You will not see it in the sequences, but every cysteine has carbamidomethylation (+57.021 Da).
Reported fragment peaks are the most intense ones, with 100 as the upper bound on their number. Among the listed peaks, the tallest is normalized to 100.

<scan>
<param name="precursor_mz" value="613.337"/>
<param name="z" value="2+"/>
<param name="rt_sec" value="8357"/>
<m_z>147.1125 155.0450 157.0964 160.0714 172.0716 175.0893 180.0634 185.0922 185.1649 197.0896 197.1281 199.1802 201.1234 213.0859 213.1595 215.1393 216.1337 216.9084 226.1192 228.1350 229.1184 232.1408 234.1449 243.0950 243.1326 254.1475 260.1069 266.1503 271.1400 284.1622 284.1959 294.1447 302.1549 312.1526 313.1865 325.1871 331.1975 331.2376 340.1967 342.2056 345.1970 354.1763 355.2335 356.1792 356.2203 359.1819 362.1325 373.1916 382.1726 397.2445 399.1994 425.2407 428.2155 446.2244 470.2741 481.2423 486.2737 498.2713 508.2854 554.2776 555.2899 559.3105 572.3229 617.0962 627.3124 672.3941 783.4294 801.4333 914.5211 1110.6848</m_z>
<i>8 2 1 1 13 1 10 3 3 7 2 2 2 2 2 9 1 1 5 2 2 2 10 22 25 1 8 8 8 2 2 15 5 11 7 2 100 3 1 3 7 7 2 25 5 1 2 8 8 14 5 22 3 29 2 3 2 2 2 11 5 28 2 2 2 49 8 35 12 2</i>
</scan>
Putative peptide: [Gln->pyro-Glu]-QTVLEIIDPSK, confident
Modifications: cyclisation to pyroglutamate on the N-terminus
Chemical formula: C55H92N12O19
Intensity explained: 68%
Protein match: Lon protease (lon, Q6MH16)
Residues: 179-189
Protein's organism: Bdellovibrio bacteriovorus
Fragment ions: 331.1975 -> y3+ | 672.3941 -> y6+ | 801.4333 -> y7+ | 446.2244 -> y4+ | 559.3105 -> y5+ | 243.1326 -> internal LE | 425.2407 -> b4+ | 294.1447 -> b3-H2O+ | 397.2445 -> a4+ | 914.5211 -> y8+ | 554.2776 -> b5+ | 312.1526 -> b3+ | 234.1449 -> y2+ | 215.1393 -> internal LE-CO | 783.4294 -> y7-H2O+ | 147.1125 -> y1+ | 313.1865 -> y3-H2O+ | 356.2203 -> internal LEI | 185.1649 -> internal VL-CO | 428.2155 -> y4-H2O+ | 185.0922 -> a2+ | 229.1184 -> internal ID | 213.1595 -> internal VL | 213.0859 -> b2+ | 284.1622 -> a3+ | 201.1234 -> internal TV | 216.1337 -> y2-H2O+

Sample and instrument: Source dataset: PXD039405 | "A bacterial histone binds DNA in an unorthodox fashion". Experimental condition: organism: Bdellovibrio bacteriovorus; material: cells; extract: whole cell extract; method: Q Exactive, HCD, 120 min gradient. Proteolytic enzyme: trypsin. Peptides were fragmented with HCD.